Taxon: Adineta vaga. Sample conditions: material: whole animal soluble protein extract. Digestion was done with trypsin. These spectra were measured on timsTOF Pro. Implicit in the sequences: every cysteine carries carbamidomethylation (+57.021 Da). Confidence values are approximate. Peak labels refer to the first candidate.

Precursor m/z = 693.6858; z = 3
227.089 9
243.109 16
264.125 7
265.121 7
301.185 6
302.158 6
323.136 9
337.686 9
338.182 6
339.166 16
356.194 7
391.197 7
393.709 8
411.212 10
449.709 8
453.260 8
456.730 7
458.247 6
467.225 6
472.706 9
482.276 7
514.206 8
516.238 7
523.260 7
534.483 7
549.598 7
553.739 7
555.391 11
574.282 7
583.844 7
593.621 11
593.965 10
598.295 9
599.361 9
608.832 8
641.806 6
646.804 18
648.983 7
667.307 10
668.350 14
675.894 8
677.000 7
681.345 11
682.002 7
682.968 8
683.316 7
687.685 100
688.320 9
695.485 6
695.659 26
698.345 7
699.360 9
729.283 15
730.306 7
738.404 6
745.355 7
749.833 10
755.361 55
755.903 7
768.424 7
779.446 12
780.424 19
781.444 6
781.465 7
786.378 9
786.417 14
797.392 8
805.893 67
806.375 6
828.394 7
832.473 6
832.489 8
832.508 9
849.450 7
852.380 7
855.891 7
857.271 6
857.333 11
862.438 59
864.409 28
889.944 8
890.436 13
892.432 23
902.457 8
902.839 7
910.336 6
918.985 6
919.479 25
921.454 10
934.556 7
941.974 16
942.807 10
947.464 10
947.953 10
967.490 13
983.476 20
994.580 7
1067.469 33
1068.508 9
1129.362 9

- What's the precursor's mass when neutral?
  Applying (m/z − 1.00728) × 3 yields 2078.036 Da.

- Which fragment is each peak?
  729.283: y5
857.333: y6
1067.469: y8
598.295: y9 2+
641.806: y10 2+
698.345: y11 2+
755.361: y12 2+
805.893: y13 2+
862.438: y14 2+
918.985: y15 2+
243.109: b2
356.194: b3
675.894: b12 2+
755.903: b13 2+
797.392: y13-NH3 2+
967.490: y16-NH3 2+
338.182: b3-H2O
339.166: b3-NH3
779.446: b7-H2O
780.424: b7-NH3
994.580: b9-H2O
687.685: prec-H2O 3+

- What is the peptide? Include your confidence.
  #1 QNILTNLSKPLQCSCFR, probability 0.99

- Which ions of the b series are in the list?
  b2, b3, b12 and b13.